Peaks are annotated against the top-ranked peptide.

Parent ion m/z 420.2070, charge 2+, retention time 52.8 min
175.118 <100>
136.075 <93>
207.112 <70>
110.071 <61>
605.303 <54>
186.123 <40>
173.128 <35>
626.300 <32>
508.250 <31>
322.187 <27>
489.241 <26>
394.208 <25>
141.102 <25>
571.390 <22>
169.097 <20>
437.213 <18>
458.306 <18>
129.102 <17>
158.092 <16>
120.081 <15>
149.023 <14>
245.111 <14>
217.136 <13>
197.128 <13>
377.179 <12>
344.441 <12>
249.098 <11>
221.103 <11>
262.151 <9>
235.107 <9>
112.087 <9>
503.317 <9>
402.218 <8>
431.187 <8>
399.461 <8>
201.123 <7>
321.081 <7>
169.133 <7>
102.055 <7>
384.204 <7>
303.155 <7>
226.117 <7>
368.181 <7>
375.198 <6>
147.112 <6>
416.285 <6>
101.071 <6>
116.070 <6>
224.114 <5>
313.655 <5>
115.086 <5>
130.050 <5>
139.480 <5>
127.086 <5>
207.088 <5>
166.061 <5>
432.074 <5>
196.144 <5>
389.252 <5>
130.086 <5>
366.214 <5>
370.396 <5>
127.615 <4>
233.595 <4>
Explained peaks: 175.118 y1 +R; 322.187 y2 +F; 437.213 y3 +D; 508.250 y4 +A; 605.303 y5 +P; 303.155 y5++; 235.107 b2 +YA; 158.092 y1-NH3; 207.112 a2; 141.102 int AP-CO; 169.097 int AP; 112.087 R-NH3 immonium; 120.081 F immonium; 136.075 Y immonium
Assignment: YAPADFR
Estimated confidence: firm
Error: +2.5 ppm; Cleavages seen: 5 of 6; Precursor neutral mass: 838.399 Da

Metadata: A multicistronic plasmid carrying several genes relevant to a synthetic cell, forming a partial minimal genome, was expressed in the recombinant PURE cell-free system. Conditions of this sample: material: cell-free expression reaction (PURE system); time: 16 h at 37 °C; extract: tryptic digest. Enzyme used for proteolysis: trypsin. Instrument for these spectra: Q Exactive.